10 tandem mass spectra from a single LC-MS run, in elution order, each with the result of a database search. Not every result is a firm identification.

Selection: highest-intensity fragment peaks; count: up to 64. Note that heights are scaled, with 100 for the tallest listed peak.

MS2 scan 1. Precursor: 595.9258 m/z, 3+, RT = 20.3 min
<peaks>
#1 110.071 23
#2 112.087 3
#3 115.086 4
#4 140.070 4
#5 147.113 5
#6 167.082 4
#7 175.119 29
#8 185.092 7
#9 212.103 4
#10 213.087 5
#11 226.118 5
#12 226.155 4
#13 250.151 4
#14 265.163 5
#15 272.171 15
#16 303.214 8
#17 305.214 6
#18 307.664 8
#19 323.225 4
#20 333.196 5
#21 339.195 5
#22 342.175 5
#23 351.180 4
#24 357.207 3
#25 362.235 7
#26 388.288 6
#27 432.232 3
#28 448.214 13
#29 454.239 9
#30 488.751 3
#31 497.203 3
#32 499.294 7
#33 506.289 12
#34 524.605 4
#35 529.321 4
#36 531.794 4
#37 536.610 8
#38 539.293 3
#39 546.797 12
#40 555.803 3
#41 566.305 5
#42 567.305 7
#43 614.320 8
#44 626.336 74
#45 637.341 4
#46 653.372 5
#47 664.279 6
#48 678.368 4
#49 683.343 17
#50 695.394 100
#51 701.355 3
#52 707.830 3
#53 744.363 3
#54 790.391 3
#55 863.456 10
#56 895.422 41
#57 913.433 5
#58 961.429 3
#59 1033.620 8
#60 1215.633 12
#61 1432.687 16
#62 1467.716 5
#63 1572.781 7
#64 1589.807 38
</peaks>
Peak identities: {"y1": 175.119, "y4": 529.321, "y4^2": 265.163, "b1": 362.235, "b2": 499.294, "b2^2": 250.151, "b3": 614.320, "b3^2": 307.664, "b6^2": 497.203, "y6-H3PO4": 695.394, "y8-H3PO4^2": 454.239, "b4-H3PO4": 683.343, "b4-H3PO4^2": 342.175, "b6-H3PO4": 895.422, "b6-H3PO4^2": 448.214, "internal PD-CO": 185.092, "internal PD": 213.087, "Imm-H": 110.071, "Imm-R-NH3": 112.087, "cleaved tag": 305.214}
Assignment: [+304.2071]-GHDS[+79.9663]PDPS[+79.9663]PTRR
Confidence: 0.99

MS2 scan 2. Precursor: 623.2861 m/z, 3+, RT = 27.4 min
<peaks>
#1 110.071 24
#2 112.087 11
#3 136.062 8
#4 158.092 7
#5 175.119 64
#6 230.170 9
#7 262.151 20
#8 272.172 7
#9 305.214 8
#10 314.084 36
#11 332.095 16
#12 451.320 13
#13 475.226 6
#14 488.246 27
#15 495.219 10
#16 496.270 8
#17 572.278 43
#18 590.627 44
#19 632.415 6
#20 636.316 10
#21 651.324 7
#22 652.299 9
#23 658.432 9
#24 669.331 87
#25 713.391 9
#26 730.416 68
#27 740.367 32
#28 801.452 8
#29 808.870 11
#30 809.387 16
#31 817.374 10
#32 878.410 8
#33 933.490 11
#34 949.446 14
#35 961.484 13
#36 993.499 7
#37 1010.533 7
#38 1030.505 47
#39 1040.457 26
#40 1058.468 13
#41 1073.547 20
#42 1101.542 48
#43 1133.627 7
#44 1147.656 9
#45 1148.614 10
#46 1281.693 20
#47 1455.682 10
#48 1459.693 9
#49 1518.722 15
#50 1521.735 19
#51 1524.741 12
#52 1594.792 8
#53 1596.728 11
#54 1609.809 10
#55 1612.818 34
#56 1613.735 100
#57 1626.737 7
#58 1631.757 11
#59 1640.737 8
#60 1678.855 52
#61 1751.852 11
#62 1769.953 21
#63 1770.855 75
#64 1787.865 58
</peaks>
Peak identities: {"y1": 175.119, "y5": 475.226, "y6": 572.278, "y7": 669.331, "y8": 740.367, "b4": 730.416, "b5": 801.452, "b6": 961.484, "y1-NH3": 158.092, "y7-H2O": 651.324, "y7-NH3": 652.299, "y9-H3PO4": 809.387, "y11-H3PO4": 1040.457, "b4-NH3": 713.391, "b7-H3PO4": 1030.505, "b8-H3PO4": 1101.542, "a6": 933.490, "parent-H3PO4^3": 590.627, "internal PPGGAD": 495.219, "Imm-R-NH3": 112.087, "cleaved tag": 305.214}
Assignment: [+304.2071]-RGPDAC[+57.0215]S[+79.9663]APPGGADR
Confidence: 0.99

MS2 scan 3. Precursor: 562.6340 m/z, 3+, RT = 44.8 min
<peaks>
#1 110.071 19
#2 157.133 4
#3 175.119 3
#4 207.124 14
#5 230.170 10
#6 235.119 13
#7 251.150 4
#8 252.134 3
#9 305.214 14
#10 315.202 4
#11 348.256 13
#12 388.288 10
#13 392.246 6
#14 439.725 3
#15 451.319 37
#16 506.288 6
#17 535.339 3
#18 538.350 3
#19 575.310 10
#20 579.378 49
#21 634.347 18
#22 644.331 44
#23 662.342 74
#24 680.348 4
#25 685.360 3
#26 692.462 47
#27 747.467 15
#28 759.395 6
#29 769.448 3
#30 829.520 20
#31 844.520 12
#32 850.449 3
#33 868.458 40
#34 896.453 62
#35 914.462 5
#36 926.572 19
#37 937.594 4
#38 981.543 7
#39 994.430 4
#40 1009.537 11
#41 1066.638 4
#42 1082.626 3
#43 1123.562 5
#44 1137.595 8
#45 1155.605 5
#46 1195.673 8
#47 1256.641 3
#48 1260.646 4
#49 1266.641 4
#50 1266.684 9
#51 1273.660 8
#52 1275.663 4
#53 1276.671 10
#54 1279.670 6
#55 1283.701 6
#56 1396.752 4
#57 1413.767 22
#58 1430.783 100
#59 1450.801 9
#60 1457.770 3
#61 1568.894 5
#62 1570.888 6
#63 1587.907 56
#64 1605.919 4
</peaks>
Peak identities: {"y1": 451.319, "y2": 579.378, "y3": 692.462, "y4": 829.520, "y5": 926.572, "b1": 392.246, "b2": 506.288, "b6": 994.430, "y7-H3PO4": 1082.626, "b3-H2O": 575.310, "b4-H3PO4": 662.342, "b5-H3PO4": 759.395, "b6-H3PO4": 896.453, "b7-H3PO4": 1009.537, "b8-H3PO4": 1137.595, "internal PH-CO": 207.124, "internal PH": 235.119, "internal HL": 251.150, "Imm-H": 110.071, "cleaved tag": 305.214}
Assignment: [+304.2071]-SNSS[+79.9663]PHLQK[+304.2071]
Confidence: 0.55
Alternative assignments: [+304.2071]-SNS[+79.9663]SPHLQK[+304.2071] 0.45

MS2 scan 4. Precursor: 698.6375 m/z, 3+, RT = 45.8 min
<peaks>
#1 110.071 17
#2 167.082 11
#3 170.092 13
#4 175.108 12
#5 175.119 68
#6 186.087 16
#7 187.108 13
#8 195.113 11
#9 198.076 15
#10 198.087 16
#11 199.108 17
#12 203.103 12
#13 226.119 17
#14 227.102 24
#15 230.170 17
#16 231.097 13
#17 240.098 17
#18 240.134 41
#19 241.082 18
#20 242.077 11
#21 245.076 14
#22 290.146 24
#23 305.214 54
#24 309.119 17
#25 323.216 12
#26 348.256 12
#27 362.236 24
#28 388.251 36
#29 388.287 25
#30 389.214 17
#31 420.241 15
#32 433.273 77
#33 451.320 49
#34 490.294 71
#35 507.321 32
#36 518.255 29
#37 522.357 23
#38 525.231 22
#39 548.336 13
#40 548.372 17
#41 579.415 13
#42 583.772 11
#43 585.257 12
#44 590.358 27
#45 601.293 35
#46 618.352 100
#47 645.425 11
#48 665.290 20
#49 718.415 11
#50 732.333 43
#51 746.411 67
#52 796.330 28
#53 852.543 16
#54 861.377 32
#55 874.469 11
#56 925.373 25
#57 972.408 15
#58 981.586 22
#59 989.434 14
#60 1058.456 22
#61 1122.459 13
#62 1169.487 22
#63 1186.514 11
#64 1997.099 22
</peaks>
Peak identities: {"y1": 175.119, "y2": 290.146, "y3": 389.214, "y3^2": 195.113, "y4": 518.255, "y5": 665.290, "y6": 796.330, "y7": 925.373, "b1": 362.236, "b2": 433.273, "b3": 490.294, "b4": 618.352, "b5": 746.411, "b6": 874.469, "y5-CH4SO": 601.293, "y6-CH4SO": 732.333, "y7-CH4SO": 861.377, "y8-CH4SO": 989.434, "y9-H3PO4": 1122.459, "a4": 590.358, "a5": 718.415, "cleaved tag": 305.214}
Assignment: [+304.2071]-GAGQQQS[+79.9663]QEMM[+15.9949]EVDR
Confidence: 0.95

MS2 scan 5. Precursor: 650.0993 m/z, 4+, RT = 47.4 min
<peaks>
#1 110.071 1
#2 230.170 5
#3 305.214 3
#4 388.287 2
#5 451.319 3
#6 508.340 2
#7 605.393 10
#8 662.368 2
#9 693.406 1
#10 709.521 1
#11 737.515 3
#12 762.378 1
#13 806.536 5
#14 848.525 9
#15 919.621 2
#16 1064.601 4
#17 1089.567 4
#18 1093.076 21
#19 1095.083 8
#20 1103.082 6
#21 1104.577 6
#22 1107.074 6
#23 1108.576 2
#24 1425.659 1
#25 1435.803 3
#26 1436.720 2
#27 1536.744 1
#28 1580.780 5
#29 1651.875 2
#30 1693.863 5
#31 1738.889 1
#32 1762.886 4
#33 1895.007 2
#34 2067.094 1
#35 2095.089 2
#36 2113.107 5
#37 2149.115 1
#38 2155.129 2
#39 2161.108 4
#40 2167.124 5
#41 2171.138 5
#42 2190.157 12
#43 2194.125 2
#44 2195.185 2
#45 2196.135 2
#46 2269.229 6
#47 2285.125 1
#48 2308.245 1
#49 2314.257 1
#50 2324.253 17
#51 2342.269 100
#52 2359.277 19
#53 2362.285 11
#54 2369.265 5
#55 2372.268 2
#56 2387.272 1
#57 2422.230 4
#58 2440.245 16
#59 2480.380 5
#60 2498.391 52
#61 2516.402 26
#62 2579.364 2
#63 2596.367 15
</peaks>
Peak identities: {"y1": 451.319, "y2": 508.340, "y3": 605.393, "y5": 848.525, "y7": 1064.601, "y11": 1436.720, "y12^2": 762.378, "y13": 1580.780, "y14": 1693.863, "b1": 737.515, "y15-H3PO4": 1762.886, "b2-H3PO4": 806.536, "b3-H3PO4": 919.621, "b9-H3PO4": 1435.803, "b11-H3PO4": 1651.875, "b13-H3PO4": 1895.007, "a1": 709.521, "cleaved tag": 305.214}
Assignment: [+304.2071]-K[+304.2071]S[+79.9663]LGSGEGESESRPGK[+304.2071]
Confidence: 0.90

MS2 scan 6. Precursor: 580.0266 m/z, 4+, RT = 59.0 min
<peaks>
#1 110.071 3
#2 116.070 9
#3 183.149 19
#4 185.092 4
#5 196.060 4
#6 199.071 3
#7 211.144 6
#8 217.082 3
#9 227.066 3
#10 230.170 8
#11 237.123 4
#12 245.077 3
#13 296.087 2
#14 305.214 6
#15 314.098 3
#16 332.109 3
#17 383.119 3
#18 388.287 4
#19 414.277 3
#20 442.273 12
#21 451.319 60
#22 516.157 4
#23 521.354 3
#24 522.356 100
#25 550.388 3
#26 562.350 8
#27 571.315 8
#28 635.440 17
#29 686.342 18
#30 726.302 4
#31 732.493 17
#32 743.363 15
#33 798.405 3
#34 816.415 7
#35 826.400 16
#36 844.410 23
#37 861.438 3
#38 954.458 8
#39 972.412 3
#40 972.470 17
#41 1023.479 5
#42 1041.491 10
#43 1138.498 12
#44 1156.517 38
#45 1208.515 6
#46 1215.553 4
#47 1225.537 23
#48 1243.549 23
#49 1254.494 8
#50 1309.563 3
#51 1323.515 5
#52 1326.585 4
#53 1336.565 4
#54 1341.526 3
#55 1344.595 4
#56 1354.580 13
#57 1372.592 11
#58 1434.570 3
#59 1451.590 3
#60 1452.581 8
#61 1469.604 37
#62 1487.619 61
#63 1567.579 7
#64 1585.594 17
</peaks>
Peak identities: {"y1": 451.319, "y2": 522.356, "y3": 635.440, "y4": 732.493, "b1": 442.273, "b2": 571.315, "b3": 686.342, "b4": 743.363, "b5": 844.410, "b6": 972.470, "b8": 1254.494, "b9": 1341.526, "b11": 1585.594, "b5-H2O": 826.400, "b6-H2O": 954.458, "b7-H3PO4": 1041.491, "b8-H3PO4": 1156.517, "b9-H3PO4": 1243.549, "b9-H2O": 1323.515, "b10-H3PO4": 1372.592, "b11-H3PO4": 1487.619, "b11-H2O": 1567.579, "a1": 414.277, "a5": 816.415, "internal PL-CO": 183.149, "internal SE-H2O": 199.071, "internal PL": 211.144, "internal SE": 217.082, "internal ED-H2O": 227.066, "internal ED": 245.077, "internal DSE-H2O": 314.098, "internal DSE": 332.109, "Imm-H": 110.071, "cleaved tag": 305.214}
Assignment: [+304.2071]-HEDGTQS[+79.9663]DSEDPLAK[+304.2071]
Confidence: 0.95

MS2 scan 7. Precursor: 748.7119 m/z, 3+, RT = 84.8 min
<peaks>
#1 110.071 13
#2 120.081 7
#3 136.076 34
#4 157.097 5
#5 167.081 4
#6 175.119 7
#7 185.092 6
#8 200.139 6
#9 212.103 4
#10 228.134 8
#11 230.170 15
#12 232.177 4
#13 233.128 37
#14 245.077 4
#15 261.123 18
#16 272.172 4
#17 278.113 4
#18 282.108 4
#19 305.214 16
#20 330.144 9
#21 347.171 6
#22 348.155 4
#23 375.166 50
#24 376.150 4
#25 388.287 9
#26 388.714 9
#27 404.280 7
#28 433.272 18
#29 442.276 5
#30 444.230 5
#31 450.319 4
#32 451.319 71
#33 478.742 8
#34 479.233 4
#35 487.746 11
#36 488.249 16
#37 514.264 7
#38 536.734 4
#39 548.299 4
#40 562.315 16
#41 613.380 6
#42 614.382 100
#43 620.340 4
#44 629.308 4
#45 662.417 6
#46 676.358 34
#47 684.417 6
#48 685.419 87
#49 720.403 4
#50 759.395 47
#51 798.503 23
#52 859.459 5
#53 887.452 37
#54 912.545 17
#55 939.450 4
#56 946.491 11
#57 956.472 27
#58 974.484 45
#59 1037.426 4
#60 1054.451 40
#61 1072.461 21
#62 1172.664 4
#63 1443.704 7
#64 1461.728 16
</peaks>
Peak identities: {"y1": 451.319, "y2": 614.382, "y3": 685.419, "y4": 798.503, "y5": 912.545, "y7": 1172.664, "b1": 433.272, "b2": 562.315, "b3": 676.358, "b6": 1072.461, "b4-H3PO4": 759.395, "b5-H3PO4": 887.452, "b6-H3PO4": 974.484, "b6-H2O": 1054.451, "b10-H3PO4": 1461.728, "internal SP-CO": 157.097, "internal SP-H2O": 167.081, "internal SP": 185.092, "internal NL-CO": 200.139, "internal NL": 228.134, "internal PY-CO": 233.128, "internal PY": 261.123, "internal YN": 278.113, "internal SPY-H2O": 330.144, "internal SPY": 348.155, "internal PYN": 375.166, "internal PYNL": 488.249, "Imm-Y": 136.076, "cleaved tag": 305.214}
Assignment: [+304.2071]-QENT[+79.9663]QSPYNLAYK[+304.2071]
Confidence: 0.99

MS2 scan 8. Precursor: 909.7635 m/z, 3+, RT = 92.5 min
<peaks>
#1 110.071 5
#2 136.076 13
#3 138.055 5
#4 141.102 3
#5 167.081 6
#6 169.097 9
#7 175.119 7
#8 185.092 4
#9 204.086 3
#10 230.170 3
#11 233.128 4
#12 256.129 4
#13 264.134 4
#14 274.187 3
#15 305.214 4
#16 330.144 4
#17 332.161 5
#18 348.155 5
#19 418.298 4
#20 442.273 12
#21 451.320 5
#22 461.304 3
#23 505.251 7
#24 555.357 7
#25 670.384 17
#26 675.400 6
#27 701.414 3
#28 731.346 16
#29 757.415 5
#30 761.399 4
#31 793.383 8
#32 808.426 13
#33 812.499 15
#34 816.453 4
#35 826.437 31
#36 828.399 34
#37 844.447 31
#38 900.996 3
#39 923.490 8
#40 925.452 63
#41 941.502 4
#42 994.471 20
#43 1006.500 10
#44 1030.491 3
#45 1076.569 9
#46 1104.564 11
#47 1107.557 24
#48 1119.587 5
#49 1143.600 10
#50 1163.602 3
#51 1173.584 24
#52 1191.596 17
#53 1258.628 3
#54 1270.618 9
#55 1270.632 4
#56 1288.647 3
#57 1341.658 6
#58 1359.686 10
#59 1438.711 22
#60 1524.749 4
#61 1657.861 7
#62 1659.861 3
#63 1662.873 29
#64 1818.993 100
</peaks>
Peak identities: {"y1": 175.119, "y4": 505.251, "y6": 731.346, "y7": 828.399, "y8": 925.452, "b1": 442.273, "b2": 555.357, "b3": 670.384, "b4": 757.415, "b5": 844.447, "b6": 941.502, "b7": 1104.564, "b8": 1191.596, "b9": 1288.647, "b10": 1359.686, "y9-H3PO4": 994.471, "y10-H3PO4": 1107.557, "y11-H3PO4": 1270.618, "y13-H3PO4": 1438.711, "b5-H2O": 826.437, "b6-H2O": 923.490, "b8-H2O": 1173.584, "b9-H2O": 1270.632, "a5": 816.453, "a7": 1076.569, "a8": 1163.602, "internal PA-CO": 141.102, "internal SP-H2O": 167.081, "internal PA": 169.097, "internal SP": 185.092, "internal SPA": 256.129, "internal SPY-H2O": 330.144, "internal PAY": 332.161, "internal SPY": 348.155, "Imm-H": 110.071, "Imm-Y": 136.076, "cleaved tag": 305.214}
Assignment: [+304.2071]-HIDSSPYSPAYLS[+79.9663]PPPESGWR
Confidence: 0.99

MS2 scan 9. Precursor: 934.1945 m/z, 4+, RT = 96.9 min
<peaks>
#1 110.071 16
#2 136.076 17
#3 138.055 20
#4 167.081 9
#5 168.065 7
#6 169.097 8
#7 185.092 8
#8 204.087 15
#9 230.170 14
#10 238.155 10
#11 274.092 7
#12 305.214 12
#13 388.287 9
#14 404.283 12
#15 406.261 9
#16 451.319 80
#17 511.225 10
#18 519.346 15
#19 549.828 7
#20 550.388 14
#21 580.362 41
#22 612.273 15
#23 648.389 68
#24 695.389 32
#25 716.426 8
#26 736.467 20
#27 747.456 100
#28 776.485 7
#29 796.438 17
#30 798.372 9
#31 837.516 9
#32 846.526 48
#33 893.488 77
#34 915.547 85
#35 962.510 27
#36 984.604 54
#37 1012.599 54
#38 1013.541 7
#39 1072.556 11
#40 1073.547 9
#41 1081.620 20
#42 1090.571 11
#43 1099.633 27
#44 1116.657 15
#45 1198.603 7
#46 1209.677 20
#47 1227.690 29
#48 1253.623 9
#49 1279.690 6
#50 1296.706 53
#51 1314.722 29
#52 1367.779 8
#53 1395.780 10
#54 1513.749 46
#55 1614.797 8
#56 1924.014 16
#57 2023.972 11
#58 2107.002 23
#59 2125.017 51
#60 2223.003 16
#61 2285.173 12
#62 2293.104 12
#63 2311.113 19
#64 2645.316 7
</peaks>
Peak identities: {"y1": 451.319, "y2": 580.362, "y3": 695.389, "y4": 796.438, "y5": 893.488, "y17": 2223.003, "b1": 406.261, "b2": 519.346, "b3": 648.389, "b4": 747.456, "b5": 846.526, "y6-H3PO4": 962.510, "y7-H3PO4": 1090.571, "y8-H3PO4": 1253.623, "y10-H3PO4": 1513.749, "y11-H3PO4": 1614.797, "y16-H3PO4": 2023.972, "y17-H3PO4": 2125.017, "y19-H3PO4": 2311.113, "b6-H3PO4": 915.547, "b7-H3PO4": 1012.599, "b8-H3PO4": 1099.633, "b9-H3PO4": 1227.690, "b10-H3PO4": 1314.722, "b17-H3PO4": 1924.014, "b20-H3PO4": 2285.173, "internal PS-H2O": 167.081, "internal PS": 185.092, "Imm-H": 110.071, "Imm-Y": 136.076, "cleaved tag": 305.214}
Assignment: [+304.2071]-TLEVVS[+79.9663]PSQSVTGSAGHTPYYQS[+79.9663]PTDEK[+304.2071]
Confidence: 0.95

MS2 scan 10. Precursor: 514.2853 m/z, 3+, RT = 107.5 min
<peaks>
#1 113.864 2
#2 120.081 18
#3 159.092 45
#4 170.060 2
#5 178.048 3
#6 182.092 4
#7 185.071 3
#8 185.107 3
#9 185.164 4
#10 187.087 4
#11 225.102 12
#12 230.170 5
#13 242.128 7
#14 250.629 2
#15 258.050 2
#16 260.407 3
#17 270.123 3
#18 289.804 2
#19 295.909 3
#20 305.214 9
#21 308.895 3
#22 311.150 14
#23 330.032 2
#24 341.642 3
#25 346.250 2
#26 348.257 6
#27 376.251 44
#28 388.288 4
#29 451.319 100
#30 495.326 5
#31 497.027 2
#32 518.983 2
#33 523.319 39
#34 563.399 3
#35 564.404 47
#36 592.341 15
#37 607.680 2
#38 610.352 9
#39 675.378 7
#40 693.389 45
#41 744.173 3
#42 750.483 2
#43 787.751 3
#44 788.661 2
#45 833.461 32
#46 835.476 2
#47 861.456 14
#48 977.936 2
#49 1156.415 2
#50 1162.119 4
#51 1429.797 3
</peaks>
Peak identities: {"y1": 451.319, "y2": 564.404, "y3": 750.483, "b1": 376.251, "b2": 523.319, "b3": 610.352, "b3-H2O": 592.341, "b4-H3PO4": 693.389, "a1": 348.257, "a2": 495.326, "Imm-F": 120.081, "Imm-W": 159.092, "cleaved tag": 305.214}
Assignment: [+304.2071]-AFST[+79.9663]WLK[+304.2071]
Confidence: 0.95

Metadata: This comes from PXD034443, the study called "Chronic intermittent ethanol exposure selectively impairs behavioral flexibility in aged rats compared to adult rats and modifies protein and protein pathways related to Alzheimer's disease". Sample source (organism): Rattus norvegicus. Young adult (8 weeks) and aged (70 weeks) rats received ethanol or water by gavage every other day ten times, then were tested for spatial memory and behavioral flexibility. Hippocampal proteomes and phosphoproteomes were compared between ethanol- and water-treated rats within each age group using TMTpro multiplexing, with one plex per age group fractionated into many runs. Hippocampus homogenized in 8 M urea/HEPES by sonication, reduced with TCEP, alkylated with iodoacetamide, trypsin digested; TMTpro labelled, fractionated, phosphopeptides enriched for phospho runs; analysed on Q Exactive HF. Sample details: material: hippocampus; time: young adult (8 weeks old at start); extract: phosphopeptide enrichment; tmt mix: ethanol gavage and water gavage rats; fraction: 3. Proteolytic enzyme: trypsin. Which instrument? Q Exactive HF.